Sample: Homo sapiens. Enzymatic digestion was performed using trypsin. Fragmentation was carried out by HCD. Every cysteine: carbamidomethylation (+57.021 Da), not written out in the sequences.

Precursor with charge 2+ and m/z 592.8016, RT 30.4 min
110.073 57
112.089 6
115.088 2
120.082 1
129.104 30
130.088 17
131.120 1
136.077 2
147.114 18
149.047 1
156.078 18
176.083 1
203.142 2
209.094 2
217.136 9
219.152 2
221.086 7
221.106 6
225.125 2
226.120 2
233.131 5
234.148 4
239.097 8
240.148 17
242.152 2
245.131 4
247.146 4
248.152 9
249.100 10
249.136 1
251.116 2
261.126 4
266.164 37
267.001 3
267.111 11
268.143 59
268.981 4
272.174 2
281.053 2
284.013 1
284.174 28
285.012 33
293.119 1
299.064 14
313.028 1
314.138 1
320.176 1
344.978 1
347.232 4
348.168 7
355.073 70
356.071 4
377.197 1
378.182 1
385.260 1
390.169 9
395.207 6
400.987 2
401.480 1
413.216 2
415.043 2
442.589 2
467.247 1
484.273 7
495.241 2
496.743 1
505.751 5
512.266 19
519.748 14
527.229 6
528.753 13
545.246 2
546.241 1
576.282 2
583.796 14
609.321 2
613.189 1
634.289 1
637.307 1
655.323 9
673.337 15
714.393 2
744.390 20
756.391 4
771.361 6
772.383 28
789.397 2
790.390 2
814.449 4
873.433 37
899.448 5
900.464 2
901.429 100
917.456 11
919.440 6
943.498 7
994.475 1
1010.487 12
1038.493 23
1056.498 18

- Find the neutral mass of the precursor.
  Evaluating 2 × (m/z − 1.00728) gives 1183.589 Da.

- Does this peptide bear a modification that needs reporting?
  Yes, the peptide has cyclisation to pyroglutamate on the N-terminus.

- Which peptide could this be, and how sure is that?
  1. [-17.0265]-QRPFPYEHK | near certain

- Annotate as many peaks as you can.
  immonium H at 110.073, immonium R-NH3 at 112.089, immonium F at 120.082, y1-H2O at 129.104, y1-NH3 at 130.088, immonium Y at 136.077, y1 at 147.114, int. PF-CO at 217.136, int. PY-CO at 233.131, a2 at 240.148, int. PF at 245.131, int. EH-H2O at 249.100, b2-NH3 at 251.116, int. PY at 261.126, y2-H2O at 266.164, int. EH at 267.111, b2 at 268.143, y2 at 284.174, b3-NH3 at 348.168, b6-NH3++ at 378.182, int. PYE at 390.169, y3-H2O at 395.207, y3 at 413.216, a4 at 484.273, b4-NH3 at 495.241, b4 at 512.266, b8++ at 519.748, int. PYEH at 527.229, y4 at 576.282, precursor-H2O++ at 583.796, b5 at 609.321, int. PFPYE at 634.289, y5-H2O at 655.323, y5 at 673.337, a6 at 744.390, b6 at 772.383, a7 at 873.433, y7-H2O at 899.448, b7 at 901.429, y7 at 917.456, a8 at 1010.487, b8 at 1038.493

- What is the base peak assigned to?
  The peak at m/z 901.429 belongs to b7, i.e. the first 7 residues (QRPFPYE), charge 1+.

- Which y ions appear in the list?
  y1, y2, y3, y4, y5 and y7.

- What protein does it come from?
  Protein ARMCX6 (ARMCX6, Q7L4S7), residues 102 to 110.